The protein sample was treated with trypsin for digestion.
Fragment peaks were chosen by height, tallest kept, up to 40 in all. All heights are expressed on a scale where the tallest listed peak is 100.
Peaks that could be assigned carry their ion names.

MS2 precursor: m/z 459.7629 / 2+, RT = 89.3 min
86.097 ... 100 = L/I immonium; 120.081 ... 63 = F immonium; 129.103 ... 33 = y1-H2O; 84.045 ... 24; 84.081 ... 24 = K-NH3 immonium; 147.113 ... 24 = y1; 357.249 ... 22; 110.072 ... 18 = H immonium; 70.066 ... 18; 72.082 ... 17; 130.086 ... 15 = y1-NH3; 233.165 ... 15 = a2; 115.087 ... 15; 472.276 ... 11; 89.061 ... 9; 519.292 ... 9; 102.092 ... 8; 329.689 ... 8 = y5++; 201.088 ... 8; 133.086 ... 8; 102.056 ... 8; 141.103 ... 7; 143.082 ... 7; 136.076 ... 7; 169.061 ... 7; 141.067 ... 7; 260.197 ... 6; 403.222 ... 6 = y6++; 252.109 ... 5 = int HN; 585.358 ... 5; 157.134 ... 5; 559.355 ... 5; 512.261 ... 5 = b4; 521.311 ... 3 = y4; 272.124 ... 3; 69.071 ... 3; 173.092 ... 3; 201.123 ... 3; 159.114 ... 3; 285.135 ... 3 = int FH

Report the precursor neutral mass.
917.511 Da [(m/z − 1.00728) × 2].

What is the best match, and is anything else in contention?
IFHNLFK
Confidence in the match: very strong, 98%

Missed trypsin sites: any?
No.

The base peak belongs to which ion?
That peak, m/z 86.097, is L/I immonium: the immonium ion of leucine or isoleucine.